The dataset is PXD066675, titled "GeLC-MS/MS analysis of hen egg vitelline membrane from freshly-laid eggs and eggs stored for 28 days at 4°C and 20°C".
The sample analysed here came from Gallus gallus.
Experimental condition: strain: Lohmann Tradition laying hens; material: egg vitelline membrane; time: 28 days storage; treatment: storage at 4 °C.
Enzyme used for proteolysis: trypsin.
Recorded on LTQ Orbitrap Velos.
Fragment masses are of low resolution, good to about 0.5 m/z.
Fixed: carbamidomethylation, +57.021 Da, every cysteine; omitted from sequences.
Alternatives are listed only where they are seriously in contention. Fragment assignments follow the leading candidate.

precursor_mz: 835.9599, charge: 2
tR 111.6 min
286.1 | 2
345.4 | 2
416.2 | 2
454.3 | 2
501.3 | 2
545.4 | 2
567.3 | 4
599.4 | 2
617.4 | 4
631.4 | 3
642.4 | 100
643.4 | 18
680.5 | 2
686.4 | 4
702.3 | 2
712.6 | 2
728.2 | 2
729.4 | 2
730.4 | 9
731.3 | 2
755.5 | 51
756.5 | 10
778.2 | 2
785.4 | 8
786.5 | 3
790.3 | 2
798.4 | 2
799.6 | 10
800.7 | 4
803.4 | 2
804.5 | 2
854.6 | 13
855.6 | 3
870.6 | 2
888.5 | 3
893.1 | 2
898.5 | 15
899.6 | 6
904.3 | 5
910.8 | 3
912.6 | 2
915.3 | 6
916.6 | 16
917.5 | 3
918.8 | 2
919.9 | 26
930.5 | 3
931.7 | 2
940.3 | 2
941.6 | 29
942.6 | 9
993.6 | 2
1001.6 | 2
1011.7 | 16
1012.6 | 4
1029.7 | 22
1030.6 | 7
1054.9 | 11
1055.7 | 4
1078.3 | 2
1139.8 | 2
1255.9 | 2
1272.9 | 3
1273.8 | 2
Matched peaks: 642.4 is y6, 755.5 is y7, 941.6 is y9, 1029.7 is b9, 643.4 is y6 iso1, 916.6 is b8, 1011.7 is b9-H2O, 898.5 is b8-H2O, 854.6 is y8, 1054.9 is y10, 756.5 is y7 iso1, 799.6 is b7-H2O, 730.4 is b6, 942.6 is y9 iso1, 1030.6 is b9 iso1, 899.6 is b8-H2O iso1, 800.7 is b7-H2O iso1, 1055.7 is y10 iso1, 617.4 is b5, 917.5 is b8 iso1, 855.6 is y8 iso1, 888.5 is a8, 1272.9 is y11, 731.3 is b6 iso1, 416.2 is y4, 1273.8 is y11 iso1, 545.4 is y5, 599.4 is b5-H2O
Match: VADLW[+31.9898]LSVIPEAGLR (fairly confident, 90%)
Chemical formula: C76H123N19O23
Theoretical neutral mass: 1669.9039 Da
Backbone bonds with an ion: 8 of 14
Neutral mass: 1669.905 Da
Order not shown by the fragments: V1-L4, A12-R15